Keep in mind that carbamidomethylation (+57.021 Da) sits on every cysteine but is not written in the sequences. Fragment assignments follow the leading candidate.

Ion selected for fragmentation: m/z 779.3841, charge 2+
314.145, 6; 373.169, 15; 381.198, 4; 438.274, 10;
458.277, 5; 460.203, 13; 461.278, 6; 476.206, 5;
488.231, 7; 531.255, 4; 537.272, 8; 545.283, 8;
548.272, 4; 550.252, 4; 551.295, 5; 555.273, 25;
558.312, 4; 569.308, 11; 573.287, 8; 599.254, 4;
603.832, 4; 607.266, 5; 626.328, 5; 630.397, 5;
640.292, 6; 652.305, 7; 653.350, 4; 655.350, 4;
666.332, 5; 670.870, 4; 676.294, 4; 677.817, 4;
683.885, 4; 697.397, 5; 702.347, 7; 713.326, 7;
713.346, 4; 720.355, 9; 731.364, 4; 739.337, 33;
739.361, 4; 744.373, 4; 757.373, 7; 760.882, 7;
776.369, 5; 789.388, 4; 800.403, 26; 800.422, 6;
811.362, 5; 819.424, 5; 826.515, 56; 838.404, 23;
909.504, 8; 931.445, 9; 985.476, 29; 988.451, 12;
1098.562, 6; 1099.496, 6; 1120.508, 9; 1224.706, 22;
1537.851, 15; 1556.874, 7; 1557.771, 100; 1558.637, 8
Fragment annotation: 652.31 is y6 | 739.34 is y7 | 838.40 is y8 | 985.48 is y9 | 1098.56 is y10 | 373.17 is b4 | 460.20 is b5 | 573.29 is b6 | 720.36 is b7 | 819.42 is b8 | 555.27 is b6-18 | 702.35 is b7-18
Peptide matches:
* GSIDSLFVSYGEAGR 90%
Chemical formula: C68H104N18O24 | Precursor mass error: +4.2 ppm | Intensity explained: 27% | Bond coverage: 6 of 14 | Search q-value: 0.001 | Protein match: AsmA-like C-terminal domain-containing protein (Amuc_1323, B2UKM4) | Taxon: Akkermansia muciniphila

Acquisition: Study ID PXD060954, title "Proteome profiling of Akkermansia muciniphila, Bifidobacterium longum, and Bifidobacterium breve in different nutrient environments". Sample species: Akkermansia muciniphila ATCC BAA-835. The protease used was trypsin. Instrument = timsTOF Pro.